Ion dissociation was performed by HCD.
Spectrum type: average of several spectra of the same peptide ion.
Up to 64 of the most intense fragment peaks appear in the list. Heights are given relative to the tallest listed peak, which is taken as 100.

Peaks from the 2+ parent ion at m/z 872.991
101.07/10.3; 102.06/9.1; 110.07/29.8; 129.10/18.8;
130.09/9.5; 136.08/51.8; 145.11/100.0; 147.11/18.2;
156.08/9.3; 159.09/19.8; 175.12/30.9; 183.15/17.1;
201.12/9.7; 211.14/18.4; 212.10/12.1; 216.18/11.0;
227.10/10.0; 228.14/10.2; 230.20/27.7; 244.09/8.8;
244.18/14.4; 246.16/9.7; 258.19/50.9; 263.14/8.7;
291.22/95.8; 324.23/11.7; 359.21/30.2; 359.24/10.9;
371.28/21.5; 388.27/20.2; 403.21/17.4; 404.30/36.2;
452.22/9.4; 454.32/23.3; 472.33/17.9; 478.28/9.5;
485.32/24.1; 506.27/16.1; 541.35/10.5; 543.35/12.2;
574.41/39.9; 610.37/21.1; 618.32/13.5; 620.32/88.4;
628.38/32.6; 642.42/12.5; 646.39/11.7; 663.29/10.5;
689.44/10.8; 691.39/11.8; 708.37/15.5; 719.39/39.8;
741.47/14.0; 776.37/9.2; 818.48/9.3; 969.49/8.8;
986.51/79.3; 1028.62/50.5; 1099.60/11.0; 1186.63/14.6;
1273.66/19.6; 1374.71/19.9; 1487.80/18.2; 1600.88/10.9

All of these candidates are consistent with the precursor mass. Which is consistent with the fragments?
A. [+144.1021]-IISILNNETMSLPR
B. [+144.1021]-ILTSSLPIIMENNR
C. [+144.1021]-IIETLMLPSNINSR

B - [+144.1021]-ILTSSLPIIMENNR. Compare the matched b and y ions: 6 for A, 14 for B and 5 for C.

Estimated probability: 0.99
Marked peaks: 102.06 Imm-E, 145.11 tag ion, 175.12 y1, 230.20 a1, 258.19 b1, 324.23 internal LPI, 371.28 b2, 403.21 y3, 454.32 b3-18, 472.33 b3, 541.35 b4-18, 628.38 b5-18, 646.39 b5, 663.29 y5, 741.47 b6-18, 776.37 y6, 969.49 y8-17, 986.51 y8, 1099.60 y9, 1186.63 y10, 1273.66 y11, 1374.71 y12, 1487.80 y13